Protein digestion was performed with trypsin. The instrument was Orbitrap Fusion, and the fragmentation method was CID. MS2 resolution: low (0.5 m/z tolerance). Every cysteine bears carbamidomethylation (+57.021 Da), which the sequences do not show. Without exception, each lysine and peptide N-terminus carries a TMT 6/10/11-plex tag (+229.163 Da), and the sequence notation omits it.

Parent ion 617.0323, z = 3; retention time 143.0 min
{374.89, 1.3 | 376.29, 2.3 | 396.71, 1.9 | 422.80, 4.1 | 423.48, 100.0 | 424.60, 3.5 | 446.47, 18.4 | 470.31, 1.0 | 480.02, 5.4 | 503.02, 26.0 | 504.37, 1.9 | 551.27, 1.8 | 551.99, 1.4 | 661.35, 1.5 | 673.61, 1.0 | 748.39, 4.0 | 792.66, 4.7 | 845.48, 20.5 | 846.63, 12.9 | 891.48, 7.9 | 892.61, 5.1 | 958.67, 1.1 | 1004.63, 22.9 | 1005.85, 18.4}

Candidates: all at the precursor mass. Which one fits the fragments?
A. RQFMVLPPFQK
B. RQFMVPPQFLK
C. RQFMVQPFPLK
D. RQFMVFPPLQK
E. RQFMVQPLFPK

It is A, RQFMVLPPFQK. Matched b and y ions per candidate: 17 for A, 8 for B, 8 for C, 10 for D and 8 for E.

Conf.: 90%
Peak identities:
- y5^2, 423.48
- b6^2, 503.02
- b6, 1004.63
- y5, 845.48
- b5^2, 446.47
- y5 isotope, 846.63
- b5, 891.48
- y6^2, 480.02
- b5 isotope, 892.61
- y4, 748.39
- y1, 376.29
- y2, 504.37
- y6, 958.67